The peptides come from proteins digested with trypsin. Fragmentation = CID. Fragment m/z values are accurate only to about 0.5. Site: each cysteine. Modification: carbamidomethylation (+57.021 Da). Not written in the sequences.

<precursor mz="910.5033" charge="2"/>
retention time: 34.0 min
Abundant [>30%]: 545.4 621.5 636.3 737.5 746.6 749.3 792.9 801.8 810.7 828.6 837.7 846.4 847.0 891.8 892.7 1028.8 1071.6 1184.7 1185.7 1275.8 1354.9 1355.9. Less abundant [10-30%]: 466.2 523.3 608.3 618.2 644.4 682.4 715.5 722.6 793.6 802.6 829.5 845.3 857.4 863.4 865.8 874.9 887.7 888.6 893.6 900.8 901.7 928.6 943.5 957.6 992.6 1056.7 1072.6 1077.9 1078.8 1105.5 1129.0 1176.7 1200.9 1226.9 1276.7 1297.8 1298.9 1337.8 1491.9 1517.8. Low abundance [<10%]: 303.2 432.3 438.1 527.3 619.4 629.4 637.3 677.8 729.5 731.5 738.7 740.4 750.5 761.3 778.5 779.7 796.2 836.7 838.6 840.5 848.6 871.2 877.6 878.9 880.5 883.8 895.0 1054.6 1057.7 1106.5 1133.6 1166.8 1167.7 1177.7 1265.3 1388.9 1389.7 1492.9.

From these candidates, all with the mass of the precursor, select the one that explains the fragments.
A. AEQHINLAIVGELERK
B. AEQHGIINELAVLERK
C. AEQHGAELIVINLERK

It's B: AEQHGIINELAVLERK. Counting the matched b and y ions gives 18 for A, 28 for B and 19 for C.

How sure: very strong, 99%
Fragment assignments: {"303.2": "y2", "432.3": "y3", "545.4": "y4", "644.4": "y5", "715.5": "y6", "828.6": "y7", "957.6": "y8", "1071.6": "y9", "1184.7": "y10", "1297.8": "y11", "1354.9": "y12", "1491.9": "y13", "746.6": "y13^2", "810.7": "y14^2", "466.2": "b4", "523.3": "b5", "636.3": "b6", "749.3": "b7", "863.4": "b8", "992.6": "b9", "1105.5": "b10", "1176.7": "b11", "1275.8": "b12", "1388.9": "b13", "1517.8": "b14", "837.7": "b15^2", "1054.6": "y9-17", "1166.8": "y10-18", "1167.7": "y10-17", "1337.8": "y12-17", "731.5": "b7-18", "438.1": "a4", "608.3": "a6", "637.3": "b6+i", "750.5": "b7+i", "829.5": "y7+i", "1072.6": "y9+i", "1106.5": "b10+i", "1177.7": "b11+i", "1185.7": "y10+i", "1276.7": "b12+i", "1298.9": "y11+i", "1355.9": "y12+i", "1389.7": "b13+i", "1492.9": "y13+i"}